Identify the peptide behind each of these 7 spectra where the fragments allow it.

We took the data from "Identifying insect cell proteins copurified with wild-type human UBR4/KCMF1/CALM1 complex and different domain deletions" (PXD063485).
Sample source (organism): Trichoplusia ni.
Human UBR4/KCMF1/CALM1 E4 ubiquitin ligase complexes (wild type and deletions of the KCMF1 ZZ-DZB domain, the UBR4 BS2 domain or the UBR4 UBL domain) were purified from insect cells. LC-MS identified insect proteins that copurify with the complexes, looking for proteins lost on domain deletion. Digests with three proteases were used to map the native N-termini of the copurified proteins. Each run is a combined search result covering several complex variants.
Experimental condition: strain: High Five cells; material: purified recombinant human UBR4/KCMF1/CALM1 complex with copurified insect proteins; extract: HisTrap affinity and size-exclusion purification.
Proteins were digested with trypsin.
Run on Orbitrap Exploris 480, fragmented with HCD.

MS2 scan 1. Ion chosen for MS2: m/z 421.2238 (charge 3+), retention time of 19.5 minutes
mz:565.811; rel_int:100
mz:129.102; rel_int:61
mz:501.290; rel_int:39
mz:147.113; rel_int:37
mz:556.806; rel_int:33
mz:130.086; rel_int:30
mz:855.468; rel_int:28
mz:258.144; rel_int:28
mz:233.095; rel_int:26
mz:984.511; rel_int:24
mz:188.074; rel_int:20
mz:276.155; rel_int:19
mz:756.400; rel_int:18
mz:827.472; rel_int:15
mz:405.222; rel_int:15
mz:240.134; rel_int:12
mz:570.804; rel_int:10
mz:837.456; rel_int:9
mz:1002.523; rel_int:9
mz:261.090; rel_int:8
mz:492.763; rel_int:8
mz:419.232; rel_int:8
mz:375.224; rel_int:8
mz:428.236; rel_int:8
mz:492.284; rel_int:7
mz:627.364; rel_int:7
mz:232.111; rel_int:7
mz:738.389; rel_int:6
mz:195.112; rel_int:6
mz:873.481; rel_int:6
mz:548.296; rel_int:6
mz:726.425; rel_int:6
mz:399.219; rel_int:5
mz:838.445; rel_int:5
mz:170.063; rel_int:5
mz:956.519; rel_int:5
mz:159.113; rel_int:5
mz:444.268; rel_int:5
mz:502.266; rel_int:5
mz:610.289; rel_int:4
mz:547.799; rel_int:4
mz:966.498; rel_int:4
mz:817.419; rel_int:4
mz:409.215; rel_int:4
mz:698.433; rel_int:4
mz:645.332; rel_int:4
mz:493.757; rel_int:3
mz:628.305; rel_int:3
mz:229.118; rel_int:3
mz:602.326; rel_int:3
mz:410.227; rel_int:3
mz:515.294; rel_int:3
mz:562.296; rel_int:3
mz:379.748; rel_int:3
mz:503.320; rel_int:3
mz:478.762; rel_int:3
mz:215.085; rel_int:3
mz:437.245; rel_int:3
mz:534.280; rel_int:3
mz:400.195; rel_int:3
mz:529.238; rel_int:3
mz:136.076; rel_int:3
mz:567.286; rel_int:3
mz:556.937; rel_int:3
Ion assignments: y1-H2O+ (129.102) | y1-NH3+ (130.086) | y1+ (147.113) | internal VE (229.118) | a2+ (233.095) | y2-H2O+ (258.144) | b2+ (261.090) | y2+ (276.155) | y3+ (375.224) | y6++ (379.748) | internal NER (400.195) | y7++ (444.268) | y8-H2O++ (492.284) | b8++ (493.757) | y8++ (501.290) | y4+ (503.320) | internal ENER (529.238) | y9-H2O++ (556.806) | y9++ (565.811)
Peptide: MENERVKVEK
Assignment confidence: 99%
Lower-ranked matches: none close
Precursor error: -0.0 ppm; Backbone bonds with an ion: 8 of 9; Residues whose order the peaks leave open: R5-V6

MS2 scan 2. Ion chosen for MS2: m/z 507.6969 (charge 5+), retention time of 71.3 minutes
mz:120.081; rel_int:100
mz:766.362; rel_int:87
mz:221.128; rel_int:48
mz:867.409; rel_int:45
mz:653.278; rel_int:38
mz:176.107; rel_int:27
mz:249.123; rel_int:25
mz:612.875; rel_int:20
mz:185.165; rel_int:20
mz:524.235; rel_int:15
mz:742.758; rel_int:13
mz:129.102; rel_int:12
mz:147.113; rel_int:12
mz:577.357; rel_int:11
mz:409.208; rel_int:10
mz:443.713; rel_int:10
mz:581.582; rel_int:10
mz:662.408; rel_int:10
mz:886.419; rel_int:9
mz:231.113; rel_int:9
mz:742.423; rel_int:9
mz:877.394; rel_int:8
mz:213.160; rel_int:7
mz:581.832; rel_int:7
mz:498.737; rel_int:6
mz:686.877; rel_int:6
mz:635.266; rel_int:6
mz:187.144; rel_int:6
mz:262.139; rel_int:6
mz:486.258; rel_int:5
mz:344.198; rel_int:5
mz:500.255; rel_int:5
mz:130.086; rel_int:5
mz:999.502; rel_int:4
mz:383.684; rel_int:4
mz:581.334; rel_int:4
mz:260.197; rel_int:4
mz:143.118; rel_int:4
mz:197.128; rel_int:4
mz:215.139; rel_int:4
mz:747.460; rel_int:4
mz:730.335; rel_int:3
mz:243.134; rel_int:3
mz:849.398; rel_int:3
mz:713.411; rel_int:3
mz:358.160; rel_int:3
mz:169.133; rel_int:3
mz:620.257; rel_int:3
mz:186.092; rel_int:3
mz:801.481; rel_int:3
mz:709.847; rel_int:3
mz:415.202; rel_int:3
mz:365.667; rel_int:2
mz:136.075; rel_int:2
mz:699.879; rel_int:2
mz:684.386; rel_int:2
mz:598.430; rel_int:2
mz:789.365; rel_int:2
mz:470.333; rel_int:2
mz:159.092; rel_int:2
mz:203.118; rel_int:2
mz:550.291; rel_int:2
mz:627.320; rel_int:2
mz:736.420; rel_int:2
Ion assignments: y1-H2O+ (129.102) | y1-NH3+ (130.086) | y1+ (147.113) | a2+ (185.165) | y3++ (187.144) | b2+ (213.160) | y2+ (260.197) | y4+ (470.333) | y11++ (577.357) | y5+ (598.430) | y12++ (612.875) | y13++ (662.408) | y21+++ (713.411) | y22+++ (742.423) | y22+++ M+1 (742.758) | y15++ (747.460)
Peptide: VLPSSNRGMVGIVAGGGRIDKPILK
Assignment confidence: 99%
Lower-ranked matches: none close
Precursor error: -1.8 ppm; Backbone bonds with an ion: 12 of 24; Residues whose order the peaks leave open: V1-L2, S5-V10, G11-I12, G15-D20

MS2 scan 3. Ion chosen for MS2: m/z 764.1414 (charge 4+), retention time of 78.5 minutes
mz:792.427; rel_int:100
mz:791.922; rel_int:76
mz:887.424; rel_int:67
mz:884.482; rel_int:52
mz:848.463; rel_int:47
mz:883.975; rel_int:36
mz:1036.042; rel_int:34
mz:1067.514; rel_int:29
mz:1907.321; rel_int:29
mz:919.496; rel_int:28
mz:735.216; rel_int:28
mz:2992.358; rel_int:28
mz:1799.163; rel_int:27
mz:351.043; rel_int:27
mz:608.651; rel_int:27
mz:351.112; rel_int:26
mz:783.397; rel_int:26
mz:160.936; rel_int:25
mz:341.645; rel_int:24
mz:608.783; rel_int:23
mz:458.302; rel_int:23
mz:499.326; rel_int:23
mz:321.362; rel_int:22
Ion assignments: y4+ (458.302) | b12++ (608.783) | y15-NH3++ (783.397) | y15++ (791.922) | y15++ M+1 (792.427) | y16++ (848.463) | y17++ (883.975) | y17++ M+1 (884.482) | b9+ (887.424) | y18++ (919.496) | b11-H2O+ (1067.514)
Peptide: GSGLRTGEEPTMAAIGFSSRHPGDLAPLTK
Assignment confidence: 60%
Lower-ranked matches: none close

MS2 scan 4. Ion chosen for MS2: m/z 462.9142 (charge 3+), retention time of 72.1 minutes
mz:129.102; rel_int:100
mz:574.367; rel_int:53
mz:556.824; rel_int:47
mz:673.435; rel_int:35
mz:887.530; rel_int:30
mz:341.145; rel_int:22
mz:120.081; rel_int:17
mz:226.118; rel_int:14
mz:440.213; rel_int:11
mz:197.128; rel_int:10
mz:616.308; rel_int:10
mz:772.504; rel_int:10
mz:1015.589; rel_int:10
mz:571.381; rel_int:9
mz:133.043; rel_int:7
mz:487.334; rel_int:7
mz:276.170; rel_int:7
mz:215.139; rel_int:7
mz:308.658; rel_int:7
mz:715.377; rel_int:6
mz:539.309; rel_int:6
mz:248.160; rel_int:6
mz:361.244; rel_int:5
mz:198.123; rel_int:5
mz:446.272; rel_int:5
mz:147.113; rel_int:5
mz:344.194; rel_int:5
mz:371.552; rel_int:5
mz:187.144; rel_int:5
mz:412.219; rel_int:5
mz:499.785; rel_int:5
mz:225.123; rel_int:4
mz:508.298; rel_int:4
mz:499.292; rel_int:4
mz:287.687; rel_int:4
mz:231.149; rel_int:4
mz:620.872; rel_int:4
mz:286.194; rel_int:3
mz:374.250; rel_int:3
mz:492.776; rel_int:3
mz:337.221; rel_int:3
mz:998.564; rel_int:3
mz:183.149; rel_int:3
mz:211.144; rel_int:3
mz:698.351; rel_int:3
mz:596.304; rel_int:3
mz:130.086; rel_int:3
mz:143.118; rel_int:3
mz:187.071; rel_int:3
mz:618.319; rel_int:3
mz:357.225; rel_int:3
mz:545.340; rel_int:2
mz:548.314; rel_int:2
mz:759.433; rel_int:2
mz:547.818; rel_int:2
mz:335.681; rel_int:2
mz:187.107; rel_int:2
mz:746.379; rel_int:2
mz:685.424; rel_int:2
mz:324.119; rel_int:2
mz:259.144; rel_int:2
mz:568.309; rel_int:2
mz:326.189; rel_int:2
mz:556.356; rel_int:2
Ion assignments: y1-H2O+ (129.102) | y1-NH3+ (130.086) | imm. C(cam) (133.043) | y1+ (147.113) | a2+ (215.139) | b2-H2O+ (225.123) | y2+ (248.160) | y5++ (286.194) | y3+ (361.244) | y5+ (571.381) | y6+ (685.424)
Peptide: ELEGIC[+57.0215]NPIITK
Assignment confidence: 90%
Lower-ranked matches: none close
Precursor error: -1.2 ppm; Backbone bonds with an ion: 5 of 11; Residues whose order the peaks leave open: E1-C6, P8-I9

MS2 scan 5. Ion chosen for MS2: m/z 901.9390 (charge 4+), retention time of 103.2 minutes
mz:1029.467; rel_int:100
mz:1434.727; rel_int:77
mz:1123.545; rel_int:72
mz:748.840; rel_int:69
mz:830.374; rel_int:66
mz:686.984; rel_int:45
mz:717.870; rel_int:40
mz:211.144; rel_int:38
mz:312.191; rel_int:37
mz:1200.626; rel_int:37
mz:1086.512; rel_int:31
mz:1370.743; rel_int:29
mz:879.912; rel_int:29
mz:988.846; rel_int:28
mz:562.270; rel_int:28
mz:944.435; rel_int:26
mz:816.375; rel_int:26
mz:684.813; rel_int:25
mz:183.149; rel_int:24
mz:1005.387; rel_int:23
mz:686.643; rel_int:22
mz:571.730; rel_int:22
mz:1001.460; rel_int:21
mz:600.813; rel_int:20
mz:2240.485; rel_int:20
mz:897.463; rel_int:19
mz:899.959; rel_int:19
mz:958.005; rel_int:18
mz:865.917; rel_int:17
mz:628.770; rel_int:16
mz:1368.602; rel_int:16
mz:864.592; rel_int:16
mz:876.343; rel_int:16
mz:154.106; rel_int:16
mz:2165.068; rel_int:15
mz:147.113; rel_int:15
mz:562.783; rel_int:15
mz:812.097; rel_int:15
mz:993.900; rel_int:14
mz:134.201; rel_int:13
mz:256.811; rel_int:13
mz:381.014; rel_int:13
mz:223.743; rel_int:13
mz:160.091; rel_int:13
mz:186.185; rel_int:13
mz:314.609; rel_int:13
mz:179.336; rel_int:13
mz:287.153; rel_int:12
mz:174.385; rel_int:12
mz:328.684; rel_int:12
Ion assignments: y1+ (147.113) | internal IP-CO (183.149) | internal IP (211.144) | internal PLT (312.191) | y10++ (562.270) | b9++ (571.730) | b11++ (684.813) | b17+++ (686.643) | y13++ (717.870) | b12++ (748.840) | b13++ (830.374) | b7+ (876.343) | b14++ (879.912) | b8+ (1005.387) | b17++ (1029.467) | y10+ (1123.545) | b11+ (1368.602) | y13+ (1434.727)
Peptide: NMC[+57.0215]RQADEHILQYVQNGIPLTPM[+15.9949]TWSASLSK
Assignment confidence: 90%
Lower-ranked matches: none close
Precursor error: -0.1 ppm; Backbone bonds with an ion: 11 of 30; Residues whose order the peaks leave open: N1-D7, Q15-G17, P19-T21, P22-S30

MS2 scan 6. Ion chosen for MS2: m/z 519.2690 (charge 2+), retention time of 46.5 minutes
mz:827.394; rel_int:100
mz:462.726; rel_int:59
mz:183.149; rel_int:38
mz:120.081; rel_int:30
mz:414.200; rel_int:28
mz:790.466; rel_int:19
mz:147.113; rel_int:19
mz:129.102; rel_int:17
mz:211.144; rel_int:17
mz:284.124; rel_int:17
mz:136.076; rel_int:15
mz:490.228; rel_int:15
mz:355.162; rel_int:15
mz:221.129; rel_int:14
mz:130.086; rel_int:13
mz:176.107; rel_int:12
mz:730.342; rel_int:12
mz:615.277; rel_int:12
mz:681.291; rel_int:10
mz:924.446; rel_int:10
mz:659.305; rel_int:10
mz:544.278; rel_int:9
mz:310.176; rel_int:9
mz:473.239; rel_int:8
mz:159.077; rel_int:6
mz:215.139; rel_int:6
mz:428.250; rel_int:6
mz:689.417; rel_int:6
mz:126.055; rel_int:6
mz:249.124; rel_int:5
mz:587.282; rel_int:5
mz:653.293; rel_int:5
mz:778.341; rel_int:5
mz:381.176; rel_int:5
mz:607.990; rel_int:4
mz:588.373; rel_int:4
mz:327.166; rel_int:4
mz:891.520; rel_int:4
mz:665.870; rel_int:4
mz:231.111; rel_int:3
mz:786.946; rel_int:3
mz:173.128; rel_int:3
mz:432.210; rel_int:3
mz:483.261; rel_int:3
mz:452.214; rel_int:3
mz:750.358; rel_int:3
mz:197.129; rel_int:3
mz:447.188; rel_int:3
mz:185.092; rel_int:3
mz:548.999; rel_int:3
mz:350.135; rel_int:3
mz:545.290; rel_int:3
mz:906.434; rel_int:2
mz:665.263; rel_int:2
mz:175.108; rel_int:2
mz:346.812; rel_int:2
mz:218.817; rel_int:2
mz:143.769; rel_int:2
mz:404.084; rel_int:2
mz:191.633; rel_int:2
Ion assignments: y1-H2O+ (129.102) | y1-NH3+ (130.086) | imm. Y (136.076) | y1+ (147.113) | a2+ (183.149) | b2+ (211.144) | internal PAD (284.124) | y2+ (310.176) | internal DAY (350.135) | internal PADA (355.162) | internal PPAD (381.176) | y7++ (414.200) | internal PPADA (452.214) | y8++ (462.726) | y3+ (473.239) | y4+ (544.278) | internal PPADAY (615.277) | y5+ (659.305) | internal PADAYY (681.291) | y6+ (730.342) | y7+ (827.394) | y8-H2O+ (906.434) | y8+ (924.446)
Peptide: LPPADAYYK
Assignment confidence: 99%
Lower-ranked matches: none close
Precursor error: +0.5 ppm; Backbone bonds with an ion: 8 of 8; Residues whose order the peaks leave open: none

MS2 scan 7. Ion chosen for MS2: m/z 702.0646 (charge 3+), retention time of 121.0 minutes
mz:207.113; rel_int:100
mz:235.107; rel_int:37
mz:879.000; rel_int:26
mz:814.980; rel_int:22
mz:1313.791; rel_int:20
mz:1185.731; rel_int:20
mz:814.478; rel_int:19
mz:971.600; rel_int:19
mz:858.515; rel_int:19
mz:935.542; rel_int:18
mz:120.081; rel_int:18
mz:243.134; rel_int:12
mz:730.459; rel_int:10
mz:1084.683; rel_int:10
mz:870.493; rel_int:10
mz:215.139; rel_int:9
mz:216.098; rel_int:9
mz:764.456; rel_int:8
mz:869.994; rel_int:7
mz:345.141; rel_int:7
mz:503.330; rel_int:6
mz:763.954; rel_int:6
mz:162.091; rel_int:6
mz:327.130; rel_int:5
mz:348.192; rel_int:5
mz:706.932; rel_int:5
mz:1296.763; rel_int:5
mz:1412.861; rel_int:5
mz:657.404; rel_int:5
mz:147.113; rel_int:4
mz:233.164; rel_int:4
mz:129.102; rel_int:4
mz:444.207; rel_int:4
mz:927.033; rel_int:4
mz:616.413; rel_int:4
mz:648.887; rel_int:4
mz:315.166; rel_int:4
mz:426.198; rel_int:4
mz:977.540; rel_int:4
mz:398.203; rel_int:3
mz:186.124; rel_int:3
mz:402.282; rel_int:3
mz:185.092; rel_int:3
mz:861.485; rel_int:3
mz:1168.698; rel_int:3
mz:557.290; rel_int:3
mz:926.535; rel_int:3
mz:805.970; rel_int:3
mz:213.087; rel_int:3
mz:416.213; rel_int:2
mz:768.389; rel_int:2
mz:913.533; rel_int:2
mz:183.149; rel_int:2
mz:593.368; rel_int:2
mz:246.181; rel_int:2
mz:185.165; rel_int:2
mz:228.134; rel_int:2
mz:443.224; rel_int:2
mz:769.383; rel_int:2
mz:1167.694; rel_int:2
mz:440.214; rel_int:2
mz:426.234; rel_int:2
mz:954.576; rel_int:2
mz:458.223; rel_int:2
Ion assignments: imm. F (120.081) | y1-H2O+ (129.102) | y1+ (147.113) | a2+ (207.113) | internal TL (215.139) | internal TN (216.098) | internal VQ (228.134) | b2+ (235.107) | internal IE (243.134) | y2+ (246.181) | internal TNV (315.166) | internal ETN-H2O (327.130) | internal ETN (345.141) | b3+ (348.192) | y3+ (402.282) | internal TNVQ (443.224) | internal ETNV (444.207) | internal IETN (458.223) | y4+ (503.330) | y10++ (593.368) | y5+ (616.413) | y11-NH3++ (648.887) | y11++ (657.404) | y12++ (706.932) | y6+ (730.459) | y13++ (763.954) | y13++ M+1 (764.456) | y14-NH3++ (805.970) | y14++ (814.478) | y14++ M+1 (814.980) | y7+ (858.515) | y15-H2O++ (869.994) | y15-NH3++ (870.493) | y15++ (879.000) | y16-H2O++ (926.535) | y16-NH3++ (927.033) | y16++ (935.542) | y8-NH3+ (954.576) | y8+ (971.600) | y9+ (1084.683) | y10-NH3+ (1168.698) | y10+ (1185.731) | y11-NH3+ (1296.763) | y11+ (1313.791) | y12+ (1412.861)
Peptide: SFIETNVQTLLQNITRVK
Assignment confidence: 99%
Lower-ranked matches: none close
Precursor error: +1.5 ppm; Backbone bonds with an ion: 16 of 17; Residues whose order the peaks leave open: S1-F2